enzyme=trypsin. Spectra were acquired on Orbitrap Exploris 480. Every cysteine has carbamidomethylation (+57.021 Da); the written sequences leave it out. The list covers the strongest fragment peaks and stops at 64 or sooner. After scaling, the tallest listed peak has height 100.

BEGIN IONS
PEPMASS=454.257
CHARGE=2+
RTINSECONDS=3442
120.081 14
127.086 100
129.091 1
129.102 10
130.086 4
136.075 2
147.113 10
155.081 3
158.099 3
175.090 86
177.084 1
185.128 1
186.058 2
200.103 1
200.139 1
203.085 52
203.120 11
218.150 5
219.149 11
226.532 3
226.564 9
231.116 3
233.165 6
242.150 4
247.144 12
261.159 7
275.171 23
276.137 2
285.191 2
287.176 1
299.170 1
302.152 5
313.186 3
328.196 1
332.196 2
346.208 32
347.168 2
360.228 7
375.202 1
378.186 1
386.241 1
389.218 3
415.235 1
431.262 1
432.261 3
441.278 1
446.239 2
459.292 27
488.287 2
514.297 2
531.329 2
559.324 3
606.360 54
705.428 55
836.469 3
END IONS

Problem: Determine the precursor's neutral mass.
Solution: The neutral mass is 906.499 Da, from (m/z − 1.00728) × 2.

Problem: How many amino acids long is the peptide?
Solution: The peptide is 9 residues long.

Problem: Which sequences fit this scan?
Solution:
1) AMVFLAGAK, firm, 99%

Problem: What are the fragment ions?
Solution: 147.113 y1+, 218.150 y2+, 275.171 y3+, 346.208 y4+, 459.292 y5+, 606.360 y6+, 705.428 y7+, 836.469 y8+, 203.085 b2+, 302.152 b3+, 129.102 y1-H2O+, 130.086 y1-NH3+, 200.139 y2-H2O+, 328.196 y4-H2O+, 175.090 a2+, 185.128 LA internal, 200.103 AGA internal, 203.120 MV-CO internal, 219.149 VF-CO internal, 231.116 MV internal, 233.165 FL-CO internal, 242.150 LAG internal, 247.144 VF internal, 261.159 FL internal, 313.186 LAGA internal, 332.196 FLA internal, 360.228 VFL internal, 378.186 MVF internal, 389.218 FLAG internal, 431.262 VFLA internal, 120.081 Imm-F

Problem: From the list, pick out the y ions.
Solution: y1, y2, y3, y4, y5, y6, y7 and y8.